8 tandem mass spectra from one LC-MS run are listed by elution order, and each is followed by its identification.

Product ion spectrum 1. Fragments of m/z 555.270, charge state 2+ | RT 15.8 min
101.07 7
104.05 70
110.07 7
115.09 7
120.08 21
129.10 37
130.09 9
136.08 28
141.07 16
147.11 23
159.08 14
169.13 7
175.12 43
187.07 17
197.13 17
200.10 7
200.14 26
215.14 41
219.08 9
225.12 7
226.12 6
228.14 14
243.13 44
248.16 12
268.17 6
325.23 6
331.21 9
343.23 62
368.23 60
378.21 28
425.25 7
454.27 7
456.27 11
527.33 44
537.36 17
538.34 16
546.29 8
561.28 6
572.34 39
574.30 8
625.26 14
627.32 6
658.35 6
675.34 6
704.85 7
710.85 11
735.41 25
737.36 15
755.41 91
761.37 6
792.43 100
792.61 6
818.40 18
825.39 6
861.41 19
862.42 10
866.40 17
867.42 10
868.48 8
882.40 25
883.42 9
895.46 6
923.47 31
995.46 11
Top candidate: NLGSISDM(+15.99)TR (prob. 90%)
Matched intensity: 17%
Protein match: Small ribosomal subunit protein uS2 (rpsB, F0RC28)
Taxon: Cellulophaga lytica
Residues whose order the peaks leave open: N1-L2, S4-I5, S6-T9
Fragment matches: 104.05 is imm. M, 175.12 is y1, 200.14 is a2, 228.14 is b2, 625.26 is y5, 818.40 is y8-CH4SO, 825.39 is y7, 882.40 is y8

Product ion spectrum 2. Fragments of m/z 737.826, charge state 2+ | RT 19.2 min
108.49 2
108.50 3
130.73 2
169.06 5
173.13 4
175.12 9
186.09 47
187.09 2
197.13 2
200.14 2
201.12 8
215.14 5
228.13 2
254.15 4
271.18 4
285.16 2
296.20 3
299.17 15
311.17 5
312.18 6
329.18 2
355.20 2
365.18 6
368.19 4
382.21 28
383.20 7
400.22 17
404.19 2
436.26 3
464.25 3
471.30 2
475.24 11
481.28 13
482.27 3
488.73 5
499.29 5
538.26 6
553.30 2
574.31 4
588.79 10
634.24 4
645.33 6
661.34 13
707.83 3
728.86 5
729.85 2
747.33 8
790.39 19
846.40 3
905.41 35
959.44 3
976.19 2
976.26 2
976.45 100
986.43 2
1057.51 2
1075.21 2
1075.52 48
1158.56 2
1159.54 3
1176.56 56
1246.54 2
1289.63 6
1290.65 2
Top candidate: DIDGNNVIDDNDR (prob. 90%)
Matched intensity: 6%
Protein match: TonB-dependent receptor plug (Celly_2491, F0RI27)
Taxon: Cellulophaga lytica
Residues whose order the peaks leave open: D1-I2, D3-N6, N11-D12
Fragment matches: 175.12 is y1, 201.12 is a2, 404.19 is y3, 634.24 is y5, 747.33 is y6, 846.40 is y7, 1246.54 is y11
Likely co-fragmented peptide: ANITVADESVYHR (2+), giving 186.09 is b2, 299.17 is b3, 312.18 is y2, 400.22 is b4, 475.24 is y3, 499.29 is b5, 574.31 is y4, 661.34 is y5, 790.39 is y6, 905.41 is y7, 976.45 is y8, 1075.52 is y9, 1176.56 is y10

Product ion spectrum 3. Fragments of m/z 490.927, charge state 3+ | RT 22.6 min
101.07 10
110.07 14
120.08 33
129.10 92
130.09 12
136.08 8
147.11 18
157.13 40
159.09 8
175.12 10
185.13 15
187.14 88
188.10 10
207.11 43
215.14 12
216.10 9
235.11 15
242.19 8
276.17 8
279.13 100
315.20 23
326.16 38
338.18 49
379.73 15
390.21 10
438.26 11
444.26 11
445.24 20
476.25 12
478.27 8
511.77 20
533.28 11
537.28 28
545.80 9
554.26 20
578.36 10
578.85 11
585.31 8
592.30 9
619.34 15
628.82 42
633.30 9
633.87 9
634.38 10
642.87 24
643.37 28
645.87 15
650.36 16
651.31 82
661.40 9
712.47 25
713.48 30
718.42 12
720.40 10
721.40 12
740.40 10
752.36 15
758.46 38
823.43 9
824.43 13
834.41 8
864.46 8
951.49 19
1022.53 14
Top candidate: TISFASGSKFPSGGK (prob. 99%)
Matched intensity: 31%
Protein match: Cys/Met metabolism pyridoxal-phosphate-dependent protein (Celly_3067, F0RDE2)
Taxon: Cellulophaga lytica
Residues whose order the peaks leave open: T1-I2, G7-S8, P11-G14
Fragment matches: 120.08 is imm. F, 129.10 is y1-H2O, 130.09 is y1-NH3, 147.11 is y1, 187.14 is a2, 215.14 is b2, 216.10 is internal ASG, 445.24 is y5, 476.25 is y10^2, 511.77 is y11^2, 585.31 is y12^2, 592.30 is y6, 628.82 is y13^2, 720.40 is y7, 864.46 is y9, 951.49 is y10, 1022.53 is y11

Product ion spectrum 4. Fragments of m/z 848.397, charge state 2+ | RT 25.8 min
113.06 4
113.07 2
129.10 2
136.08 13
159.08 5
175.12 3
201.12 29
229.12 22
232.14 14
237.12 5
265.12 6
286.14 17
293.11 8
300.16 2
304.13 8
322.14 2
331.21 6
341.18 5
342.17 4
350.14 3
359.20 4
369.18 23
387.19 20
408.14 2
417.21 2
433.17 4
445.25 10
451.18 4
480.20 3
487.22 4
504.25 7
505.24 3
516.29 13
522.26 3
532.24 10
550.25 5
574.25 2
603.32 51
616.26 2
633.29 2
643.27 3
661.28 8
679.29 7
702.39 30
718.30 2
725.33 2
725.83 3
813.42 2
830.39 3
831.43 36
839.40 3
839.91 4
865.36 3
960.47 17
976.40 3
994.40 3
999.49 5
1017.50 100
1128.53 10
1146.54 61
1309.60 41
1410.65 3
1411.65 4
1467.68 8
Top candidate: DLGTYEGEEVSANVGR (prob. 99%)
Matched intensity: 91%
Protein match: DNA topoisomerase 1 (topA, F0RCB6)
Taxon: Cellulophaga lytica
Residues whose order the peaks leave open: D1-L2
Fragment matches: 136.08 is imm. Y, 159.08 is internal GT, 175.12 is y1, 201.12 is a2, 229.12 is b2, 232.14 is y2, 237.12 is internal TY-CO, 265.12 is internal TY, 286.14 is b3, 293.11 is internal YE, 304.13 is internal GTY-H2O, 322.14 is internal GTY, 331.21 is y3, 350.14 is internal YEG, 359.20 is a4, 369.18 is b4-H2O, 387.19 is b4, 445.25 is y4, 451.18 is internal GTYE, 516.29 is y5, 532.24 is b5-H2O, 550.25 is b5, 603.32 is y6, 661.28 is b6-H2O, 679.29 is b6, 702.39 is y7, 718.30 is b7-H2O, 725.33 is y14-H2O^2, 725.83 is y14-NH3^2, 813.42 is y8-H2O, 831.43 is y8, 839.40 is parent-H2O^2, 865.36 is b8, 960.47 is y9, 976.40 is b9-H2O, 994.40 is b9, 999.49 is y10-H2O, 1017.50 is y10, 1128.53 is y11-H2O, 1146.54 is y11, 1309.60 is y12, 1410.65 is y13, 1411.65 is y13+i, 1467.68 is y14

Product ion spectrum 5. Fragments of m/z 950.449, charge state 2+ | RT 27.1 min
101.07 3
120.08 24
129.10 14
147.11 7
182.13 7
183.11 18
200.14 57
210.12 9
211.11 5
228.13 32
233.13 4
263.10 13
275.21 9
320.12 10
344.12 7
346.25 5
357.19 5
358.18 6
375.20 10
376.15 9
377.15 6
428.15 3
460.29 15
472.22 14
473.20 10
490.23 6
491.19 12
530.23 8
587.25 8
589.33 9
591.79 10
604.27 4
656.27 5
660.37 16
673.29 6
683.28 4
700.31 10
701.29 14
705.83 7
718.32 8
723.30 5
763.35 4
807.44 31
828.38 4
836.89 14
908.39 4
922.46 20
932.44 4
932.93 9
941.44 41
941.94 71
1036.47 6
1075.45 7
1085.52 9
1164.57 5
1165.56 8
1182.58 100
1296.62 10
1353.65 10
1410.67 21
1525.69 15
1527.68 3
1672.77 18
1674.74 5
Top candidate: QVFDGGNPYDFAENAKK (prob. 99%)
Matched intensity: 89%
Protein match: Xylose isomerase domain-containing protein TIM barrel (Celly_1666, F0RAT4)
Taxon: Cellulophaga lytica
Residues whose order the peaks leave open: Q1-V2
Fragment matches: 101.07 is a1, 120.08 is imm. F, 129.10 is y1-H2O, 147.11 is y1, 200.14 is a2, 210.12 is b2-H2O, 211.11 is b2-NH3, 228.13 is b2, 263.10 is internal FD, 275.21 is y2, 320.12 is internal FDG, 344.12 is internal DGGN, 346.25 is y3, 357.19 is b3-H2O, 358.18 is b3-NH3, 375.20 is b3, 376.15 is internal PYD, 377.15 is internal FDGG, 460.29 is y4, 472.22 is b4-H2O, 473.20 is b4-NH3, 490.23 is b4, 530.23 is b5-NH3, 587.25 is b6-NH3, 589.33 is y5, 591.79 is y10^2, 604.27 is b6, 660.37 is y6, 700.31 is b7-H2O, 701.29 is b7-NH3, 705.83 is y13^2, 718.32 is b7, 723.30 is internal PYDFAE, 763.35 is y14^2, 807.44 is y7, 828.38 is y15-NH3^2, 836.89 is y15^2, 922.46 is y8, 941.44 is parent-H2O^2, 941.94 is parent-NH3^2, 1075.45 is b10-H2O, 1085.52 is y9, 1164.57 is y10-H2O, 1165.56 is y10-NH3, 1182.58 is y10, 1296.62 is y11, 1353.65 is y12, 1410.67 is y13, 1525.69 is y14, 1672.77 is y15

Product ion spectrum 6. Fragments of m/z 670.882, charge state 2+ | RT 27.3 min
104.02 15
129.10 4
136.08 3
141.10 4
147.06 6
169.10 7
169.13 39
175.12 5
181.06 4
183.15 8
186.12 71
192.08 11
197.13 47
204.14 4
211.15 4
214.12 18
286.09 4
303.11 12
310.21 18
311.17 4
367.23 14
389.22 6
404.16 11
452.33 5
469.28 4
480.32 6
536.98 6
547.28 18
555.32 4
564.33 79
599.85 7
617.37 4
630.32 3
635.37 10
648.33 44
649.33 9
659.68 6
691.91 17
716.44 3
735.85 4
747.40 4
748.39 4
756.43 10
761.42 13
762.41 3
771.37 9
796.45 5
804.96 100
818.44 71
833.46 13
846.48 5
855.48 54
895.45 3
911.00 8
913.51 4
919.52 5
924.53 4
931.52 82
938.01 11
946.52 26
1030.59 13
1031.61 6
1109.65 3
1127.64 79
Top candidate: NVPVLGITGTGGAGK (prob. 99%)
Matched intensity: 59%
Protein match: Fused isobutyryl-CoA mutase (icmF, F0RHS9)
Taxon: Cellulophaga lytica
Residues whose order the peaks leave open: N1-V2, G9-T10, G11-A13, G14-K15
Fragment matches: 129.10 is y1-H2O, 169.13 is internal VP-CO, 186.12 is a2, 197.13 is internal VP, 204.14 is y2, 214.12 is b2, 310.21 is internal PVL, 311.17 is b3, 367.23 is internal PVLG, 389.22 is y5, 480.32 is internal PVLGI, 547.28 is y7, 555.32 is y13-H2O^2, 564.33 is y13^2, 630.32 is y8-H2O, 648.33 is y8, 761.42 is y9, 818.44 is y10, 913.51 is y11-H2O, 931.52 is y11, 1030.59 is y12, 1127.64 is y13

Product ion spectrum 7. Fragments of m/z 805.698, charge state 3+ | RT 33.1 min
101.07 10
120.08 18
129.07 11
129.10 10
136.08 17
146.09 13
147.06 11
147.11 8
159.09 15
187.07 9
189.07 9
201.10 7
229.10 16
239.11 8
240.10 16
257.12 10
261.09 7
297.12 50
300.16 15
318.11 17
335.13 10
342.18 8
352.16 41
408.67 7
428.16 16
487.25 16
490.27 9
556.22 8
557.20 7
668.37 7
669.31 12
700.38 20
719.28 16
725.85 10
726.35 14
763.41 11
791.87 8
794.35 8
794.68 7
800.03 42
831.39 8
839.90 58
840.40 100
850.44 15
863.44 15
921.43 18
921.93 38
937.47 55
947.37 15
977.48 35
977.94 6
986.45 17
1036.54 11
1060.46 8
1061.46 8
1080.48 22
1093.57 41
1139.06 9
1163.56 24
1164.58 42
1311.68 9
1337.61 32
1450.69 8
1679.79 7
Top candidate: QQGMEYPMIC[+71.0371]WNYGRPNEK (prob. 90%)
Protein match: Putative aminopeptidase (Celly_0601, F0RAP3)
Taxon: Cellulophaga lytica
Fragment matches: 101.07 is a1, 129.10 is y1-H2O, 136.08 is imm. Y, 147.11 is y1, 159.09 is imm. W, 189.07 is internal GM, 201.10 is internal PM-CO, 229.10 is internal PM, 239.11 is b2-H2O, 240.10 is b2-NH3, 257.12 is b2, 261.09 is internal ME, 297.12 is b3-NH3, 318.11 is internal GME, 335.13 is internal NYG, 342.18 is internal PMI, 428.16 is b4-NH3, 487.25 is y4, 556.22 is b5-H2O, 557.20 is b5-NH3, 669.31 is y10^2, 700.38 is y6, 719.28 is b6-H2O, 725.85 is y11^2, 726.35 is y11^2+i, 831.39 is y13-NH3^2, 839.90 is y13^2, 840.40 is y13^2+i, 863.44 is y7, 921.43 is y14^2, 921.93 is y14^2+i, 947.37 is b8-H2O, 977.48 is y8, 1060.46 is b9-H2O, 1061.46 is b9-H2O+i, 1163.56 is y9, 1337.61 is y10, 1450.69 is y11
Likely co-fragmented peptide: EGIFAGVSSGGAAFAAAK (2+), giving 187.07 is b2, 300.16 is b3, 763.41 is y9, 850.44 is y10, 937.47 is y11, 1036.54 is y12, 1093.57 is y13

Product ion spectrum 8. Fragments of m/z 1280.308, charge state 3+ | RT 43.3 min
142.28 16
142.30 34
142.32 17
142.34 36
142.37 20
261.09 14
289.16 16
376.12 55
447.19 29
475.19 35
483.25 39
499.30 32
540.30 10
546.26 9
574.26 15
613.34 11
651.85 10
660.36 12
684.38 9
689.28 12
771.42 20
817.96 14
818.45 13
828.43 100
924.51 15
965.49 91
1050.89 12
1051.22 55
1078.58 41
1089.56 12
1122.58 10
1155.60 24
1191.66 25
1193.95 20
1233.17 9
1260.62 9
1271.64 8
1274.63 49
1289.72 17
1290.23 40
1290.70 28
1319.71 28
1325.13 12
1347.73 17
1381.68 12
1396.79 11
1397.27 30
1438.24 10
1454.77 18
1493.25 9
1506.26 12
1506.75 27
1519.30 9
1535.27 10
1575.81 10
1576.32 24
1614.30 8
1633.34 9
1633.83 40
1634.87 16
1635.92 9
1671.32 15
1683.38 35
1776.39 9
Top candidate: MEDVVDNEDVDIYRNLAGGVTTIQLLHGSANPIGGR (prob. 99%)
Matched intensity: 56%
Protein match: Amidohydrolase (Celly_0272, F0RH69)
Taxon: Cellulophaga lytica
Residues whose order the peaks leave open: M1-E2, N7-D11, Y13-A17, G18-V20, T21-I23, P32-I33, G34-R36
Fragment matches: 261.09 is b2, 289.16 is y3, 376.12 is b3, 447.19 is a4, 475.19 is b4, 483.25 is y10^2, 499.30 is y5, 546.26 is a5, 574.26 is b5, 613.34 is y6, 651.85 is y13-NH3^2, 660.36 is y13^2, 684.38 is y7, 689.28 is b6, 771.42 is y8, 817.96 is y16^2, 828.43 is y9, 924.51 is y19^2, 965.49 is y10, 1078.58 is y11, 1191.66 is y12, 1233.17 is y24^2, 1274.63 is parent-NH3^3, 1289.72 is y25^2, 1290.23 is y25^2+i, 1319.71 is y13, 1506.26 is b27^2, 1575.81 is y30^2, 1576.32 is y30^2+i, 1633.34 is y31^2

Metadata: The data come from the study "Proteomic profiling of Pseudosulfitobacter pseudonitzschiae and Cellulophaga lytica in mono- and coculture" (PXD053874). Species listed for the study: Cellulophaga lytica and Pseudosulfitobacter pseudonitzschiae. Experimental condition: material: cells from agar colonies; medium: RMAR agar (1.2% agar). Digestion of the proteins employed trypsin. Tandem mass spectra were obtained on Orbitrap Exploris 480 by means of HCD fragmentation.